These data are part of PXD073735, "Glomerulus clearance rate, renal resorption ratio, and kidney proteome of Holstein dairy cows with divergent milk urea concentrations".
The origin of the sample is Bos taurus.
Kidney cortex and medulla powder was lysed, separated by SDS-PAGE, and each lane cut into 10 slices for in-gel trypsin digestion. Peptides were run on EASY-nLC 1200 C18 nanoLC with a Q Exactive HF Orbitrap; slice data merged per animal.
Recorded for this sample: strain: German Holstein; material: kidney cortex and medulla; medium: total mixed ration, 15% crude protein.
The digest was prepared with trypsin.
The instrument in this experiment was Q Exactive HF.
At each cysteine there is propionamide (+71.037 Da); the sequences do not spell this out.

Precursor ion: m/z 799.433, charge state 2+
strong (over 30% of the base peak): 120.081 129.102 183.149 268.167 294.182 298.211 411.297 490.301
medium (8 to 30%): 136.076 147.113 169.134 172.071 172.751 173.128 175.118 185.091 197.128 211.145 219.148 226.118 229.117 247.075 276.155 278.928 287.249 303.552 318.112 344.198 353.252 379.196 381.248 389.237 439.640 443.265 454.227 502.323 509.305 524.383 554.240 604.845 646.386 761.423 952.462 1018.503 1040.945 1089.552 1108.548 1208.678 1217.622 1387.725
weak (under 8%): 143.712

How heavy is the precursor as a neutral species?
The neutral mass is 1596.851 Da, from (m/z − 1.00728) × 2.

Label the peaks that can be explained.
| m/z | ion |
|---|---|
| 147.11 | y1 |
| 294.18 | y2 |
| 490.30 | y4 |
| 646.39 | y6 |
| 761.42 | y7 |
| 1018.50 | y9 |
| 1089.55 | y10 |
| 1217.62 | y11 |
| 1387.73 | y13 |
| 211.15 | b2 |
| 268.17 | b3 |
| 381.25 | b4 |
| 509.31 | b5 |
| 952.46 | b9 |
| 1108.55 | b11 |
| 129.10 | y1-H2O |
| 183.15 | a2 |
| 353.25 | a4 |
| 169.13 | VP-CO internal |
| 197.13 | VP internal |
| 344.20 | PVF internal |
| 443.27 | VPVF internal |
| 120.08 | imm(F) |

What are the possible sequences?
PLGLQAEQDGVPVFK
Reliability: almost certain

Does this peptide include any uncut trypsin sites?
None present.